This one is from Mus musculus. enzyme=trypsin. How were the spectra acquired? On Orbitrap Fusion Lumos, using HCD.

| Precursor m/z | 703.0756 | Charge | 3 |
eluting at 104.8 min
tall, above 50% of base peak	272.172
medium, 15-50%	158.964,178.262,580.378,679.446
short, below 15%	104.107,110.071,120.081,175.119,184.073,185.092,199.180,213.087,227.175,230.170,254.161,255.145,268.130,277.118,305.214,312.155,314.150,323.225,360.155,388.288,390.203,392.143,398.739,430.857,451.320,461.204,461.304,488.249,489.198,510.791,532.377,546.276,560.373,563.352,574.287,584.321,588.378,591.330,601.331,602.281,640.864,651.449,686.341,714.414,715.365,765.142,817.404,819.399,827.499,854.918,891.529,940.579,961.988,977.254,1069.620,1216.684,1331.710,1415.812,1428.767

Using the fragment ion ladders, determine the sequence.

The precursor is at m/z 703.0756, its charge is 3+, and its neutral mass is 2106.205 Da.

y ladder, starting at 19.018 for water plus a proton, read from the C-terminus:
y1 175.119: +156.101 = R
y2 272.172: +97.053 = P
y4 488.249: +216.077 = a mass that would fit D + T, or E + S
y5 601.331: +113.082 = L/I
y6 714.414: +113.083 = L/I
y7 827.499: +113.085 = L/I
y8 940.579: +113.080 = L/I
y9 1069.620: +129.041 = E
y10 1216.684: +147.064 = F
y11 1331.710: +115.026 = D
y12 1428.767: +97.057 = P
Delta (MH+ - last y): 678.45 = an unassigned stretch

In the b series, reading runs from the N-terminus and begins at a proton (1.007):
b2 580.378: +579.371 = a mass that would fit F + K(+304.21)
b3 679.446: +99.068 = V
b5 891.529: +212.083 = a mass that would fit D + P

Partial sequence: [gap 579.371]VPDFELLLL[gap 216.077]PR. L = Leu or Ile.

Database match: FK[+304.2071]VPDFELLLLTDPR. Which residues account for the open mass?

Gap 579.371 -> FK[+304.2071] (579.371)
Gap 216.077 -> TD (216.075)
Calculated mass 2106.205 Da; observed 2106.205 Da.

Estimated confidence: 99%
Ion assignments:
272.17  y2+
580.38  b2+
679.45  b3+
213.09  int. PD
714.41  y6+
489.20  int. PDFE
120.08  F immonium
175.12  y1+
827.50  y7+
360.16  int. PDF
305.21  tag ion
651.45  a3+
601.33  y5+
940.58  y8+
602.28  int. PDFEL
532.38  int. K[+304.2071]V
255.15  y2-NH3+
1428.77  y12+
715.37  int. PDFELL
185.09  int. PD-CO
1069.62  y9+
640.86  b8++
199.18  int. LL-CO
390.20  int. FEL
277.12  int. FE
584.32  b7++
563.35  b2-NH3+
510.79  b6-H2O++
1331.71  y11+
1216.68  y10+
891.53  b5+
227.18  int. LL
312.16  int. VPD
488.25  y4+
392.14  int. DFE
254.16  y2-H2O+